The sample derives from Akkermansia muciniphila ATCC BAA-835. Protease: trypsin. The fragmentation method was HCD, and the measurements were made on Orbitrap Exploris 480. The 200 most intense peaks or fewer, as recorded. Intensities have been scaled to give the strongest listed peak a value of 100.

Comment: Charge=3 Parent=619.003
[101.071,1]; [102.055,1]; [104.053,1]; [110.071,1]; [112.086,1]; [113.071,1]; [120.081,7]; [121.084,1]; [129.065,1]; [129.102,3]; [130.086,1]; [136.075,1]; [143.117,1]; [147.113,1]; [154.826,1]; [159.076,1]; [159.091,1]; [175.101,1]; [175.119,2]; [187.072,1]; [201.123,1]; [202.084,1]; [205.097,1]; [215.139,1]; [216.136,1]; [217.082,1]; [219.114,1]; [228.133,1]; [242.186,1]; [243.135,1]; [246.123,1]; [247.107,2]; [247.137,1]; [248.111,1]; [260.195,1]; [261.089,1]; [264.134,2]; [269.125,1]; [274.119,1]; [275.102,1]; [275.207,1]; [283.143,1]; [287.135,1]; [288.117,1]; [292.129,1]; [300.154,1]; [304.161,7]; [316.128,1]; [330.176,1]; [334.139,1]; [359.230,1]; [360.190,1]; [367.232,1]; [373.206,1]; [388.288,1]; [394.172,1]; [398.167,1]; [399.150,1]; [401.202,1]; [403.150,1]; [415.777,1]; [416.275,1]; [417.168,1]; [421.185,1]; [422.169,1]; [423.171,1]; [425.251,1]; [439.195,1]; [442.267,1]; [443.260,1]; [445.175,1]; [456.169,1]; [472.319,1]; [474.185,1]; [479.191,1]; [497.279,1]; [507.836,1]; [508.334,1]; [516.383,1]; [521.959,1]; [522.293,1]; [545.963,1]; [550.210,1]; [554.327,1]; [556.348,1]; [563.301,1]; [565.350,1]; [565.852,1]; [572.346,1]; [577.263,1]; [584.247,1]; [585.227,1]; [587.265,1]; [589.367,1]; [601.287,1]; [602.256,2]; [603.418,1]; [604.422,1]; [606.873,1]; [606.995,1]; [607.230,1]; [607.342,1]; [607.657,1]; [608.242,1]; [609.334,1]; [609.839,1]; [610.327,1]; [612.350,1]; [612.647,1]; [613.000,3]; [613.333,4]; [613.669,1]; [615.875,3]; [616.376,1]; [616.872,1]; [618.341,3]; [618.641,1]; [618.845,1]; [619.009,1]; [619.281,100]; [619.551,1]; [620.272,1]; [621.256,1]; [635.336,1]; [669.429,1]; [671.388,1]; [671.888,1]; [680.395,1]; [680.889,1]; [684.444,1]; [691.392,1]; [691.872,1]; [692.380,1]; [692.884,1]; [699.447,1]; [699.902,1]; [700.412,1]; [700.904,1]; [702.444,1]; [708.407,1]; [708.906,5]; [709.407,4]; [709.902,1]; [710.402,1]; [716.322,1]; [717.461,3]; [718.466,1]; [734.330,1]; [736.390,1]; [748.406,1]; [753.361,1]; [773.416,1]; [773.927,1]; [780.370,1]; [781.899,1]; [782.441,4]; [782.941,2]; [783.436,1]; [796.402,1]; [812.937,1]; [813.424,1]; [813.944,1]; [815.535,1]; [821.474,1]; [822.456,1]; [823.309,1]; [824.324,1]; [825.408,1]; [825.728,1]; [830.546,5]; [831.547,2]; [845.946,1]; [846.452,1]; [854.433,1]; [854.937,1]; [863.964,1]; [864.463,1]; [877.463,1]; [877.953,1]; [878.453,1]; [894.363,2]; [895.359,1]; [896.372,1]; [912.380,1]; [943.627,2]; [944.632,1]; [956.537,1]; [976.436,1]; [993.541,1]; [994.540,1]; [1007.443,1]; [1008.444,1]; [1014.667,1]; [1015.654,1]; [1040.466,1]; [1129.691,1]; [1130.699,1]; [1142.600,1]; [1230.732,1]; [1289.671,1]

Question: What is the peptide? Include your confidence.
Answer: QYFGETDAIINSKIKK
Match probability: 99%

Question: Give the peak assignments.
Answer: 120.08 is imm(F) | 708.91 is y13 2+ | 830.55 is y7 | 709.41 is y13 2+ isotope | 613.33 is precursor-NH3 3+ | 782.44 is y14 2+ | 717.46 is y6 | 129.10 is y1-H2O | 613.00 is precursor-H2O 3+ | 615.88 is y11 2+ | 894.36 is b8-H2O | 264.13 is a2 | 782.94 is y14 2+ isotope | 831.55 is y7 isotope | 943.63 is y8 | 147.11 is y1 | 680.40 is y12 2+ | 1007.44 is b9-H2O | 136.08 is imm(Y) | 616.38 is y11 2+ isotope | 895.36 is b8-H2O isotope | 603.42 is y5 | 718.47 is y6 isotope | 288.12 is int GET | 1014.67 is y9 | 415.78 is y7 2+ | 699.90 is y13-H2O 2+ | 443.26 is int INSK | 292.13 is b2 | 613.67 is precursor-NH3 3+ isotope | 130.09 is y1-NH3 | 507.84 is y9 2+ | 565.35 is y10 2+ | 422.17 is b3-NH3 | 275.21 is y2 | 187.07 is int GE | 556.35 is y10-H2O 2+ | 709.90 is y13 2+ 2nd isotope | 205.10 is int FG | 334.14 is int FGE | 1129.69 is y10 | 274.12 is b2-H2O | 101.07 is a1 | 944.63 is y8 isotope | 1008.44 is b9-H2O isotope | 521.96 is y14 3+ | 316.13 is int FGE-H2O | 522.29 is y14 3+ isotope | 479.19 is b4-NH3 | 1230.73 is y11 | 275.10 is b2-NH3 | 102.06 is imm(E) | 710.40 is y13 2+ 3rd isotope | 508.33 is y9 2+ isotope | 217.08 is int TD | 388.29 is y3 | 863.96 is y15 2+ | 472.32 is y8 2+ | 671.39 is y12-H2O 2+ | 781.90 is b14-H2O 2+ | 783.44 is y14 2+ 2nd isotope | 416.28 is y7 2+ isotope | 121.08 is imm(F) isotope | 401.20 is int TDAI | 516.38 is y4 | 864.46 is y15 2+ isotope | 439.20 is b3 | 242.19 is int KI | 608.24 is b5-NH3 | 330.18 is int NSK | 202.08 is int NS | 854.94 is b15 2+ | 159.08 is int GE-CO | 1130.70 is y10 isotope | 565.85 is y10 2+ isotope | 300.15 is int DAI | 912.38 is b8 | 423.17 is b3-NH3 isotope | 671.89 is y12-H2O 2+ isotope | 699.45 is y6-H2O | 604.42 is y5 isotope | 228.13 is int IN | 359.23 is y6 2+ | 421.19 is b3-H2O | 616.87 is y11 2+ 2nd isotope | 606.87 is y11-H2O 2+ | 845.95 is b15-H2O 2+ | 773.93 is y14-NH3 2+ | 846.45 is b15-H2O 2+ isotope